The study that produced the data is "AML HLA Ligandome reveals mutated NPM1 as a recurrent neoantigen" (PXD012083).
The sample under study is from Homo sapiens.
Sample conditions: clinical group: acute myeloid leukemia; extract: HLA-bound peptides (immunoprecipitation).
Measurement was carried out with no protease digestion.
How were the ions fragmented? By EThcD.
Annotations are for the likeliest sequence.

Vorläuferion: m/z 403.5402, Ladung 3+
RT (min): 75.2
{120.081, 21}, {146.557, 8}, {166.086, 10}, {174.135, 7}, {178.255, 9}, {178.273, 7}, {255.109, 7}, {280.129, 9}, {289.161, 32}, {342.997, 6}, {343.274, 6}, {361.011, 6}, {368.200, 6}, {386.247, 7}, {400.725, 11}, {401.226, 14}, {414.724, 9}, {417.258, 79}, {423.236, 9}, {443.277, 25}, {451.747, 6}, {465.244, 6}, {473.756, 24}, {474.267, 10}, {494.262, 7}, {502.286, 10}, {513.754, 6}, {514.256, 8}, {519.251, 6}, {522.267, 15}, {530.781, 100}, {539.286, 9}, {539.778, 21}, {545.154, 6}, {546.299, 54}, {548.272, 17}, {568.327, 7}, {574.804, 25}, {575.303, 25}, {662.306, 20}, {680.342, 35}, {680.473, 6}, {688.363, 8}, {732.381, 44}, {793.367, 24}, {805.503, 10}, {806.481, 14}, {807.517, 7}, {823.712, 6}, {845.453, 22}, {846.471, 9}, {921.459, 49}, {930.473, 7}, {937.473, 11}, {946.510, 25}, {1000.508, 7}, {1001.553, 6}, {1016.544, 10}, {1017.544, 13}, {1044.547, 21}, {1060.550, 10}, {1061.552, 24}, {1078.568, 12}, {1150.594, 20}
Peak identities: y(1) +F (166.086); y(2) +N (280.129); y(4) +LT (494.262); y(5) +W (680.342); y(7) +KE (937.473); z(6) (793.367); z(7) +K (921.459); z(8)++ +R (539.286); b(6)++ (414.724); b(7)++ +T (465.244); b(8)++ +N (522.267); c(2) +DR (289.161); c(3) +K (417.258); c(4) +E (546.299); c(5) +W (732.381); c(6) +L (845.453); c(6)++ (423.236); c(7) +T (946.510); c(7)++ (473.756); c(8) +N (1060.550); c(8)++ (530.781); z(8)+H (1078.568); b(2)-NH3 (255.109); b(8)-NH3++ (513.754); imm. F (120.081); b(8)-NH3++ isotope (514.256)
Shortlist: {"DRKEWLTNF": 0.99}
Formula: C55H81N15O16; Calculated mass: 1207.5986 Da; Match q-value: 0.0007; Neutral mass: 1207.599 Da; Residues whose order the peaks leave open: none